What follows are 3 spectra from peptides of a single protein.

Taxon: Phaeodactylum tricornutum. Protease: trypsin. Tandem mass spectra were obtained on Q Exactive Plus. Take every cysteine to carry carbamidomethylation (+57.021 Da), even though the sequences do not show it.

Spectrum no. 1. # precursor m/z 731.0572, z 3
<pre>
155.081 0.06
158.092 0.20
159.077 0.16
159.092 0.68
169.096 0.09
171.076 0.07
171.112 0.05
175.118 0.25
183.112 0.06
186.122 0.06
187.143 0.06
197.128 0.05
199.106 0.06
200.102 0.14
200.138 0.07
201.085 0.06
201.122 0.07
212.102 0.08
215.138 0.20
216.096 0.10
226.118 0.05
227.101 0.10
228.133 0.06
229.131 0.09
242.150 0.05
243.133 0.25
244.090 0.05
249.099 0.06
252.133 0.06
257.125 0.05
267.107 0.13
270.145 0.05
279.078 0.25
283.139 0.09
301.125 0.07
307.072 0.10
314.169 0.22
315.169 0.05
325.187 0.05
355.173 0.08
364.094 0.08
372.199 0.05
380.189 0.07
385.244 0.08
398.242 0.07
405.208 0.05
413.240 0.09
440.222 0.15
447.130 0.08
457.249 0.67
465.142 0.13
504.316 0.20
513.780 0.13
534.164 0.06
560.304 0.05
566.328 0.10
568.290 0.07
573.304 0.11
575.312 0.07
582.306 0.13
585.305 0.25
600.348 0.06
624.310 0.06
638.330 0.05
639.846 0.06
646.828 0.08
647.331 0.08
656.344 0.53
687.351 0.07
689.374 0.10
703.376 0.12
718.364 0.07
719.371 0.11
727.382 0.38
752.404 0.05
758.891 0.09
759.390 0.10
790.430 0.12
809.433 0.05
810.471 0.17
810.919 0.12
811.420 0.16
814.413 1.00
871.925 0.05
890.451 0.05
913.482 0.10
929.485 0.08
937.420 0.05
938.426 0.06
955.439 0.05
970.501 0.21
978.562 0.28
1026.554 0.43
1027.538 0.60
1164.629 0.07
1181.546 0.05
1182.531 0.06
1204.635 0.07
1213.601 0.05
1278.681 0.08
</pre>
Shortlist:
- LEAVKPTAPAWGGVSAAQPNAR (confident)
Assigned peaks:
  158.092 y1-NH3
  159.077 internal SA
  159.092 immonium W
  169.096 internal AP
  171.112 internal AV
  175.118 y1
  199.106 internal PT
  200.102 internal AQ
  201.085 internal EA
  212.102 internal PN
  215.138 a2
  226.118 internal QP
  229.131 y4++
  243.133 b2
  252.133 internal PTA-H2O
  270.145 internal PTA
  283.139 internal PNA
  314.169 b3
  355.173 internal PAW
  385.244 a4
  413.240 b4
  440.222 y4-NH3
  457.249 y4
  585.305 y5
  624.310 internal PTAPAW
  639.846 b13++
  656.344 y6
  689.374 b14++
  727.382 y7
  810.471 b8
  814.413 y8
  913.482 y9
  970.501 y10
  978.562 b10
  1164.629 b11
  1204.635 b12-NH3
  1213.601 y12
  1278.681 b13

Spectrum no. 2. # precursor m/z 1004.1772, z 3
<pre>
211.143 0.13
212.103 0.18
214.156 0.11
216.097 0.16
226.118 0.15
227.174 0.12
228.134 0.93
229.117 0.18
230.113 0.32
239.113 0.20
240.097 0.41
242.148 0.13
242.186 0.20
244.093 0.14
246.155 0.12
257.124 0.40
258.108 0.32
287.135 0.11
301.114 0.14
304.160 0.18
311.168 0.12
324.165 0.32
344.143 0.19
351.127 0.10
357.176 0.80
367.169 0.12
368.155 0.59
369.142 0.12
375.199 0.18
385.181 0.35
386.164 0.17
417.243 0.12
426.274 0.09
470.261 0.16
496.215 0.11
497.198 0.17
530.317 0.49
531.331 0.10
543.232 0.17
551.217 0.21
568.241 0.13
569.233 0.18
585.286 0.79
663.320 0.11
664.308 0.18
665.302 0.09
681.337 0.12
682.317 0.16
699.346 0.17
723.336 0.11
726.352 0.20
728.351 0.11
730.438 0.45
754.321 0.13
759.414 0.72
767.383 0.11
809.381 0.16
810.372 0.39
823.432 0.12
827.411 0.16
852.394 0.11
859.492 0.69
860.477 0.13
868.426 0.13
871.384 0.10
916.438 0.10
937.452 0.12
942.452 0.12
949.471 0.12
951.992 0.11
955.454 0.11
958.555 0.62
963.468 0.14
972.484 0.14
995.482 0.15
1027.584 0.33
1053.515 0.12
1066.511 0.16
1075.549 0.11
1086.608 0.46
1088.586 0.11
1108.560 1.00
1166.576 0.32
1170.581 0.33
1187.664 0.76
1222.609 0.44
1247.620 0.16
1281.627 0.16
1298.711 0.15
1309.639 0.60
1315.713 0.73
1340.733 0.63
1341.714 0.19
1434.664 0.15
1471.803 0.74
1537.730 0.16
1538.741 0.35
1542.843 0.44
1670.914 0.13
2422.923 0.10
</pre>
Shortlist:
- QQQNSIQQQEQQAGVQTQVETVLLER (confident)
Assigned peaks:
  228.134 internal AGV
  239.113 b2-H2O
  240.097 b2-NH3
  257.124 b2
  287.135 y2-NH3
  304.160 y2
  357.176 internal QVE
  367.169 b3-H2O
  368.155 b3-NH3
  385.181 b3
  386.164 internal QQE
  417.243 y3
  568.241 b5-H2O
  569.233 b5-NH3
  681.337 b6-H2O
  682.317 b6-NH3
  699.346 b6
  730.438 y6
  809.381 b7-H2O
  810.372 b7-NH3
  859.492 y7
  937.452 b8-H2O
  955.454 b8
  958.555 y8
  1086.608 y9
  1187.664 y10
  1315.713 y11
  1471.803 y13
  1542.843 y14
  1670.914 y15

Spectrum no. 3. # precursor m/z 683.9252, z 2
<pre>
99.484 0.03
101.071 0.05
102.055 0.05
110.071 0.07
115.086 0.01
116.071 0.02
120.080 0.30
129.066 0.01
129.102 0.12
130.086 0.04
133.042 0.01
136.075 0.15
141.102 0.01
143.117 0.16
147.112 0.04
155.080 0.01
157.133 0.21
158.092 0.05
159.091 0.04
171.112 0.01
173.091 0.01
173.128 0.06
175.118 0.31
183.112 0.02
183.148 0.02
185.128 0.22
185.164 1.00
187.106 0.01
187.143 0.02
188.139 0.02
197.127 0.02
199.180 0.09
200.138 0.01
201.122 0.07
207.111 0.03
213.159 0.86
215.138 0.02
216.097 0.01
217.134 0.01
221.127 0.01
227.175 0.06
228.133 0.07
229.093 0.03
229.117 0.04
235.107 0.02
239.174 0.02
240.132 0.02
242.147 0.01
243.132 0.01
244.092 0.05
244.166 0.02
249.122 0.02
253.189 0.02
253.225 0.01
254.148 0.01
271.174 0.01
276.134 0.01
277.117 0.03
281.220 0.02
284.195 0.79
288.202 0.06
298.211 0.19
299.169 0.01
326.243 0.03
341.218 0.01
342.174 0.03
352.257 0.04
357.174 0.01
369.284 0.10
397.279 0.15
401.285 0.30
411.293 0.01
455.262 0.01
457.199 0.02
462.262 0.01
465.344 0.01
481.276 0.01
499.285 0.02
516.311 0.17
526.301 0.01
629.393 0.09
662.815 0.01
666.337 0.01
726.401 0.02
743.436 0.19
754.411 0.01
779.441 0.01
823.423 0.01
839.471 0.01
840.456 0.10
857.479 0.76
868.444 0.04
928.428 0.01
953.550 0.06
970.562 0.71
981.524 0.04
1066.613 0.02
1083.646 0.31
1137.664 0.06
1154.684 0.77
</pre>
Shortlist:
- VIALLNNIDLLR (confident)
Assigned peaks:
  157.133 internal IA-CO
  158.092 y1-NH3
  175.118 y1
  185.128 internal IA
  185.164 a2
  199.180 internal LL-CO
  200.138 internal LN-CO
  201.122 internal ID-CO
  213.159 b2
  227.175 internal LL
  228.133 internal LN
  229.093 internal NN
  229.117 internal ID
  271.174 y2-NH3
  284.195 b3
  288.202 y2
  298.211 internal IAL
  341.218 internal LLN
  342.174 internal LNN
  369.284 a4
  397.279 b4
  401.285 y3
  411.293 internal IALL
  455.262 internal LLNN
  457.199 internal NNID
  499.285 y4-NH3
  516.311 y4
  629.393 y5
  743.436 y6
  839.471 y7-H2O
  840.456 y7-NH3
  857.479 y7
  970.562 y8
  1066.613 y9-NH3
  1083.646 y9
  1137.664 y10-NH3
  1154.684 y10

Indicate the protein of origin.
GYF domain-containing protein (PTTT1_LOCUS45594, A0A8J9SV53).

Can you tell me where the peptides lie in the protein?
QQQNSIQQQEQQAGVQTQVETVLLER (479-504), VIALLNNIDLLR (532-543), LEAVKPTAPAWGGVSAAQPNAR (783-804).

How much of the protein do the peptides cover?
Coverage 6% (60/999 residues).